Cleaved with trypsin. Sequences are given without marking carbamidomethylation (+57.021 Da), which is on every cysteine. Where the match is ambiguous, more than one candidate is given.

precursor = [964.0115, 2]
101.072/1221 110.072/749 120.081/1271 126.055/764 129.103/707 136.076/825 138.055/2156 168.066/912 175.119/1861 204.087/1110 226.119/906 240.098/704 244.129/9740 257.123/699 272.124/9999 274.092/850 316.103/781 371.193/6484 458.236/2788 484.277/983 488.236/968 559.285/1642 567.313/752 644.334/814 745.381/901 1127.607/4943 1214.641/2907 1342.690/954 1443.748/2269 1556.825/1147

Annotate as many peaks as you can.
175.12 y1 +R, 458.24 y4 +PGE, 559.29 y5 +T, 745.38 y7 +SV, 1127.61 y11, 1214.64 y12 +S, 1342.69 y13 +Q, 1443.75 y14 +T, 1556.83 y15 +L, 272.12 b3 +GDV, 371.19 b4 +V, 484.28 b5 +L, 567.31 b6-H2O, 244.13 a3, 101.07 immonium Q

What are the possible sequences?
GDVVLTQSPATLSVTPGER
Confidence in the match: 99%
Other contenders: none in contention

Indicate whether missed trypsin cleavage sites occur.
Count: 0.

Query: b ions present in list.
b3, b4 and b5.